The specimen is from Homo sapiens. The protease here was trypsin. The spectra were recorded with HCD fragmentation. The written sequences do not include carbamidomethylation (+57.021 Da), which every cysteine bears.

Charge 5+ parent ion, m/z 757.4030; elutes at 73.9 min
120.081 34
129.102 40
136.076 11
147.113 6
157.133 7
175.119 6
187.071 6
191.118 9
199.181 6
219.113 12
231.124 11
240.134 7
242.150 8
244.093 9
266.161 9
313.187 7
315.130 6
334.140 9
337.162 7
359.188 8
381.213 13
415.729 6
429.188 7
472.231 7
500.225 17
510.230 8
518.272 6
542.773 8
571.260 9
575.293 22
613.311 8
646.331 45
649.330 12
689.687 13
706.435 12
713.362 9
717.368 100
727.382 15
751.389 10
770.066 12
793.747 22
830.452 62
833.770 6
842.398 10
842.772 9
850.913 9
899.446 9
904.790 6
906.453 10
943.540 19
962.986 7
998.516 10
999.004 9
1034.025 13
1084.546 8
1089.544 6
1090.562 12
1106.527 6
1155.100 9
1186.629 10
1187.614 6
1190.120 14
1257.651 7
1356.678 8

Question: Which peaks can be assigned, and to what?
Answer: 717.37 is y7 | 830.45 is y8 | 646.33 is y6 | 129.10 is y1-H2O | 120.08 is immonium F | 575.29 is y5 | 793.75 is b21+++ | 943.54 is y9 | 727.38 is b19+++ | 1190.12 is b21++ | 381.21 is y3 | 689.69 is b18+++ | 1034.03 is b18++ | 1090.56 is b19++ | 770.07 is b20+++ | 649.33 is b11++ | 219.11 is internal-AF | 136.08 is immonium Y | 842.40 is b14++ | 906.45 is b15++ | 998.52 is b17++ | 1186.63 is y11 | 842.77 is b22+++ | 266.16 is b2 | 244.09 is internal-DQ | 713.36 is b12++ | 334.14 is internal-FAD | 191.12 is internal-AF-CO | 1356.68 is b24++ | 1084.55 is b9 | 542.77 is b9++ | 359.19 is y7++ | 242.15 is internal-LQ | 510.23 is b4 | 337.16 is internal-AAGH | 1257.65 is y12 | 429.19 is internal-AGHY | 962.99 is b16++ | 313.19 is internal-ALQ | 904.79 is b24+++ | 147.11 is y1 | 415.73 is y8++ | 518.27 is y4 | 187.07 is internal-AD | 315.13 is internal-ADQ

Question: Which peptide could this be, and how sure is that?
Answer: KHEDFDKAINVQEEKIAALQAFADQLIAAGHYAK (99%)

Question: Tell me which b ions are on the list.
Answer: b2, b4, b9, b11, b12, b14, b15, b16, b17, b18, b19, b20, b21, b22 and b24.

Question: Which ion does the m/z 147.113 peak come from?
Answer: m/z 147.113: y1, the last residue (K), charge 1+.

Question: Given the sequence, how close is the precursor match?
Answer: Theory gives m/z 757.3958; the error is then +9.5 ppm.

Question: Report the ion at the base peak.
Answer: m/z 717.368: y7, the last 7 residues (AAGHYAK), charge 1+.